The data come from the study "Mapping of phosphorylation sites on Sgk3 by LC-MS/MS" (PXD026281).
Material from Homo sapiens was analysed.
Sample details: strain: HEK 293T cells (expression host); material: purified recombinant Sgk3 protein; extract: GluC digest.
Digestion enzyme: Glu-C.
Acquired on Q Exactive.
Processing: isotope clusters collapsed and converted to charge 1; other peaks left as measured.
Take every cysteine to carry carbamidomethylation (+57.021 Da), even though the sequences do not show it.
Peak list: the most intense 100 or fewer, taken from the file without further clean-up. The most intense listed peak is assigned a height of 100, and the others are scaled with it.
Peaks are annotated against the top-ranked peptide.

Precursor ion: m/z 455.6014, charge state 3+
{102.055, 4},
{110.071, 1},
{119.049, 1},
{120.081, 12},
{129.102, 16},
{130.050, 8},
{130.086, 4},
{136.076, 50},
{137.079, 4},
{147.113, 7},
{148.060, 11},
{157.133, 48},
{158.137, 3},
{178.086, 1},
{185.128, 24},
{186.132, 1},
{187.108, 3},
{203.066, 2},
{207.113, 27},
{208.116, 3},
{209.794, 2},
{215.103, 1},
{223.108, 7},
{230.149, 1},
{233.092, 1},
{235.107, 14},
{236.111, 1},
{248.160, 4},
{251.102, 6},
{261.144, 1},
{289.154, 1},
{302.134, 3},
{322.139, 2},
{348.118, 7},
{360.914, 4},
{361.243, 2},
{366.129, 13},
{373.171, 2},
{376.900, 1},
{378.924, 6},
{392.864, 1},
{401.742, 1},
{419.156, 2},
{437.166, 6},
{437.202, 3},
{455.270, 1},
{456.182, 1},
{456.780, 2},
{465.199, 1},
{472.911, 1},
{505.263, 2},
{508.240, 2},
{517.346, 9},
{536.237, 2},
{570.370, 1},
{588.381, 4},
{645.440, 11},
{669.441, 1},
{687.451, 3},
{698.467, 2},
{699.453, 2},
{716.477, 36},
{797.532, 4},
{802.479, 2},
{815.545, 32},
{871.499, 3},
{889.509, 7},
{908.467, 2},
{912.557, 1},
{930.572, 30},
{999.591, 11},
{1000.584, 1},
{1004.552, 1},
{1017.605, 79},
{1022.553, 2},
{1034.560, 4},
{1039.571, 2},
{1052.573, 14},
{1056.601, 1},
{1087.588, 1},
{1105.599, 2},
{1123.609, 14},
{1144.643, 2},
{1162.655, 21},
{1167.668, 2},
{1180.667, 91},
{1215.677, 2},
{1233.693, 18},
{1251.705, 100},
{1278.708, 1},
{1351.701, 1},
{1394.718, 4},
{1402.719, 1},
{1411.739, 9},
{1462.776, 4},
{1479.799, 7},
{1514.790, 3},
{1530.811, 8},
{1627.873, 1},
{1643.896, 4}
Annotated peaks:
- y1 +K, 147.113
- y2 +T, 248.160
- y3 +L, 361.243
- y4 +R, 517.346
- y5 +K, 645.440
- y6 +A, 716.477
- y7 +V, 815.545
- y8 +D, 930.572
- y9 +S, 1017.605
- y10 +Y, 1180.667
- y11 +A, 1251.705
- b2 +IA, 185.128
- b9, 1004.552
- y1-H2O, 129.102
- y1-NH3, 130.086
- y2-H2O, 230.149
- y6-H2O, 698.467
- y6-NH3, 699.453
- y7-H2O, 797.532
- y8-H2O, 912.557
- y9-H2O, 999.591
- y10-H2O, 1162.655
- y11-H2O, 1233.693
- a2, 157.133
- internal DV-CO, 187.108
- internal SD, 203.066
- internal AY-CO, 207.113
- internal DV, 215.103
- internal YS-CO, 223.108
- internal YS-H2O, 233.092
- internal AY, 235.107
- internal YS, 251.102
- internal SDV, 302.134
- internal AYS, 322.139
- internal YSD-H2O, 348.118
- internal YSD, 366.129
- internal SDVA, 373.171
- internal AYSD, 437.166
- internal YSDV, 465.199
- imm Y, 136.076
- imm Y iso1, 137.079
- a2 iso1, 158.137
- b2 iso1, 186.132
- internal AY-CO iso1, 208.116
- internal AY iso1, 236.111
What it could be:
1) IAYSDVAKRLTK, probability 99%
Elemental formula: C61H105N17O18
Precursor error: +0.0 ppm
Share of listed intensity explained: 79%
Cleavages seen: 11 of 11
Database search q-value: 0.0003
Taxon: Homo sapiens
Neutral mass: 1363.782 Da
Residues the ladder does not order: none